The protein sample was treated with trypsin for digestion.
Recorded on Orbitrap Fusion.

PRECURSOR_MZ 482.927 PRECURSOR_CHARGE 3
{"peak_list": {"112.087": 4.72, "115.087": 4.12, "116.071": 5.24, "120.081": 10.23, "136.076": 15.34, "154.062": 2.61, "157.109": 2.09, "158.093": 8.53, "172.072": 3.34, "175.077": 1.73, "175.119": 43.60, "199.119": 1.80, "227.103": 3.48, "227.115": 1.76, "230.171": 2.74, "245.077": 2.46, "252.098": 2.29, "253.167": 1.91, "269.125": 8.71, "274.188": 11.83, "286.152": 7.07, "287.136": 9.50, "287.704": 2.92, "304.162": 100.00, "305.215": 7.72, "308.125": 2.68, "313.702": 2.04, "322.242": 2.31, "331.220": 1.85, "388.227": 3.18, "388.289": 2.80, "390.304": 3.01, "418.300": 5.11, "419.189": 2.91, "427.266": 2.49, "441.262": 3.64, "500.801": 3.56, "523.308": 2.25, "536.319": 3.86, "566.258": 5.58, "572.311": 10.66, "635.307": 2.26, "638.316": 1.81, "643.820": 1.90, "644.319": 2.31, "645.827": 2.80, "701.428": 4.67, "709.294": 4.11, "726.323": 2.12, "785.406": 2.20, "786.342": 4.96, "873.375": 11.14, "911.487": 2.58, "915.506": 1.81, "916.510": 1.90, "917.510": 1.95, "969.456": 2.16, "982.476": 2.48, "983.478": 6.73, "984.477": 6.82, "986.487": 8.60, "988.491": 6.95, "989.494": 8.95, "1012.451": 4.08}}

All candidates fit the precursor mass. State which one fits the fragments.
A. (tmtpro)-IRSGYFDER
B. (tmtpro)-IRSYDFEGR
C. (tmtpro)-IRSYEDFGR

The peptide is (tmtpro)-IRSGYFDER (A). Count of matched b and y ions: 11 for A, 6 for B and 6 for C.

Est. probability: 99%
Peaks accounted for: 304.16 is y2 | 175.12 is y1 | 136.08 is Y immonium | 873.38 is y7 | 572.31 is b7++ | 120.08 is F immonium | 287.14 is y2-NH3 | 158.09 is y1-NH3 | 305.22 is intact tag | 286.15 is y2-H2O | 566.26 is y4 | 418.30 is b1 | 786.34 is y6 | 112.09 is R-NH3 immonium | 701.43 is b4-NH3 | 1012.45 is y8-NH3 | 441.26 is b5++ | 390.30 is a1 | 287.70 is b2++ | 419.19 is y3 | 308.13 is int SGY | 245.08 is int DE | 157.11 is y1-H2O | 331.22 is b3++